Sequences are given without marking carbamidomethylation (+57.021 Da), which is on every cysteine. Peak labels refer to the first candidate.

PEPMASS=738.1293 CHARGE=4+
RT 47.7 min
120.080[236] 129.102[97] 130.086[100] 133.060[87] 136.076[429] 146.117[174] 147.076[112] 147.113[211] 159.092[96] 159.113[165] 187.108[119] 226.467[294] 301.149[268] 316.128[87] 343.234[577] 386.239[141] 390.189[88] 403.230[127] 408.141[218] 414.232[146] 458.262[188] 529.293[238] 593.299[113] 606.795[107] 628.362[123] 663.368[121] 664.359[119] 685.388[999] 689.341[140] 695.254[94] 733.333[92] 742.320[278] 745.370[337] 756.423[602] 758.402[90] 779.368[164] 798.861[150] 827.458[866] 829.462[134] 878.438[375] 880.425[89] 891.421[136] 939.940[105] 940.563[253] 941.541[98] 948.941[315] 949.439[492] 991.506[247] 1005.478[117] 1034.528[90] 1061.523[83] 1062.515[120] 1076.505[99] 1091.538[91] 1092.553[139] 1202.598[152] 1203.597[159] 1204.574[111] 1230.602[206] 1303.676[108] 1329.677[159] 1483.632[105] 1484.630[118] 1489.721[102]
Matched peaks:
* 147.11 = y1
* 343.23 = y3
* 458.26 = y4
* 529.29 = y5
* 628.36 = y6
* 685.39 = y7
* 756.42 = y8
* 827.46 = y9
* 187.11 = b2
* 301.15 = b3
* 414.23 = b4
* 1303.68 = b14
* 1489.72 = b16
* 745.37 = b16++
* 891.42 = b18++
* 948.94 = b19++
* 1005.48 = b20++
* 129.10 = y1-H2O
* 130.09 = y1-NH3
* 758.40 = b8-H2O
* 593.30 = b13-NH3++
* 939.94 = b19-H2O++
* 1202.60 = b25-NH3++
* 159.11 = a2
* 386.24 = a4
* 408.14 = int(YED)
* 136.08 = imm Y
* 949.44 = b19++ isotope
Sequences that fit:
  VSNLPAGHGLNAATGEYEDLLAAGVADPVK | 99%
Chemical formula: C129H205N35O44
Intensity explained: 59%
Bond coverage: 16 of 29
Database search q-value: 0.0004
Measured neutral mass: 2948.488 Da
Residues the ladder does not order: V1-S2, P5-T14, G15-E16, Y17-E18, P28-V29

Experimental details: Recorded for this sample: organism: Mycobacterium smegmatis; material: cell lysate immunoprecipitate; treatment: anti-FLAG pull-down; time: 12 h growth. The proteins had been digested by trypsin. Which instrument and fragmentation? orbitrap and HCD.